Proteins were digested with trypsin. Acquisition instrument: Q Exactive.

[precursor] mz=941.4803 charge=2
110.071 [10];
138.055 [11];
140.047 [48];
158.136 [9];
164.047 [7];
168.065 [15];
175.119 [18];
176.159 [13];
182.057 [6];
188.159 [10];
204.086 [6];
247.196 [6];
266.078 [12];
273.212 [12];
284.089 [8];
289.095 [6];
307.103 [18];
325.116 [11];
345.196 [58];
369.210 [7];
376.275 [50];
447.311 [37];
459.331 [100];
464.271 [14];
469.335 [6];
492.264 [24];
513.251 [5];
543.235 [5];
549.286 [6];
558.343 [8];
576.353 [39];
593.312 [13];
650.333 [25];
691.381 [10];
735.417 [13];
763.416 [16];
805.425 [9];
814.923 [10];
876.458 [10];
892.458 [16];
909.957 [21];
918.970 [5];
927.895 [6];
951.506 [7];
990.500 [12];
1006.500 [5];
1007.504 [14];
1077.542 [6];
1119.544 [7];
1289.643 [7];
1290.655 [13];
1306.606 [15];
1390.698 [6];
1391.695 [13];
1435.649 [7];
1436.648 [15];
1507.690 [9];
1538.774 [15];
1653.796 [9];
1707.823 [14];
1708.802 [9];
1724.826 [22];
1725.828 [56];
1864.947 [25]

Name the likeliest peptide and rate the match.
[+229.1629]-DFTGLENANDEAK[+229.1629] (very strong)

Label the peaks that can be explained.
y1 = 376.275, y2 = 447.311, y3 = 576.353, y4 = 691.381, y5 = 805.425, y6 = 876.458, y7 = 990.500, y8 = 1119.544, y10 = 1289.643, y11 = 1390.698, b1 = 345.196, b2 = 492.264, b3 = 593.312, b4 = 650.333, b5 = 763.416, b6 = 892.458, b7 = 1006.500, b8 = 1077.542, b10 = 1306.606, b11 = 1435.649, y3-H2O = 558.343, a2 = 464.271, a5 = 735.417